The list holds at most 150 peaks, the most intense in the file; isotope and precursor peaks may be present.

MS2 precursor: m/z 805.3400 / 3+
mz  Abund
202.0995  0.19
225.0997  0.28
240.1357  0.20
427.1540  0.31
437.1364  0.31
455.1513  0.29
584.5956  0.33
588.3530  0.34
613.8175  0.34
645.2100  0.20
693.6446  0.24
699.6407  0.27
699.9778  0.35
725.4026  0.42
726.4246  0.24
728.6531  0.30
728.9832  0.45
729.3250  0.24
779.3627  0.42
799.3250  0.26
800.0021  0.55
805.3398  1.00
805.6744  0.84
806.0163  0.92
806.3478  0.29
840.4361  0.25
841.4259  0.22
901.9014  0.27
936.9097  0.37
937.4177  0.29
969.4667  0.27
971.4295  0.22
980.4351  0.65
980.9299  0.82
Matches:
#1 DDSHSAEDSEDEKEDHK[+72.0211]NVR | toss-up
Measured neutral mass: 2412.998 Da
Assigned peaks: [(225.0997, "internal SH"), (437.1364, "b4-H2O"), (455.1513, "b4"), (588.3530, "y4"), (613.8175, "y9++"), (699.6407, "y17+++"), (699.9778, "y17+++ iso1"), (725.4026, "y5"), (728.6531, "y18+++"), (728.9832, "y18+++ iso1"), (779.3627, "y12++"), (799.3250, "prec-H2O+++"), (805.3398, "prec+++"), (805.6744, "prec+++ iso1"), (840.4361, "y6"), (936.9097, "y15++"), (937.4177, "y15++ iso1"), (969.4667, "y7"), (971.4295, "y16-H2O++"), (980.4351, "y16++"), (980.9299, "y16++ iso1")]

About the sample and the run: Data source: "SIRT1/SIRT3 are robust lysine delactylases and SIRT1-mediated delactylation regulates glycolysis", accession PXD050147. Sample from Homo sapiens. Sample details: strain: HepG2; material: cells; health: hepatoblastoma; genotype: SIRT1 knockout; extract: lysine lactylation peptide enrichment (pan anti-Kla). Cleaved with trypsin. Acquired on Q Exactive HF with HCD.